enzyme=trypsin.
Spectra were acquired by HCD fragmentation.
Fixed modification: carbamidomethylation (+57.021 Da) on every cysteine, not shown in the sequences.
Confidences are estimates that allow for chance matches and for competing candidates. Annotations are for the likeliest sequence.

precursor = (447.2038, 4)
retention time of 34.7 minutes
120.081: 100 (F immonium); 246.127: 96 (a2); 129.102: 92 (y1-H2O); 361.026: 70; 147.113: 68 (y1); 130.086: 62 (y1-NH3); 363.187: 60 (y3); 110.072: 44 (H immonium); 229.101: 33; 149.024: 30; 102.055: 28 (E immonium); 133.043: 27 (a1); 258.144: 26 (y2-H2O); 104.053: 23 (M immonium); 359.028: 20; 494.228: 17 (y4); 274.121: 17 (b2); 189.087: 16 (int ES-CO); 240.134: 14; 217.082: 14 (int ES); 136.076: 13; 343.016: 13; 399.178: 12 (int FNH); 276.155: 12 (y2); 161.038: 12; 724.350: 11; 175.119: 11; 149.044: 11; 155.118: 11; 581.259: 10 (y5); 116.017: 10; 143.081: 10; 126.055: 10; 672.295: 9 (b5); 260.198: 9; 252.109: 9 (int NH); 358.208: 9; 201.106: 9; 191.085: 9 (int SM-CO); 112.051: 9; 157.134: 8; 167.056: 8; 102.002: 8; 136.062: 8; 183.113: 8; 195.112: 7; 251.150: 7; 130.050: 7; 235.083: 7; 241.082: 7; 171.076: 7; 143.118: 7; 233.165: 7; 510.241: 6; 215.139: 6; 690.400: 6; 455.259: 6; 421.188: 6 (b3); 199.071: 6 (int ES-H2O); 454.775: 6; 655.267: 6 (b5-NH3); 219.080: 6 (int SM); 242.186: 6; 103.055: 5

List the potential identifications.
#1 CLFNHKFEESMSEK	near certain, 99%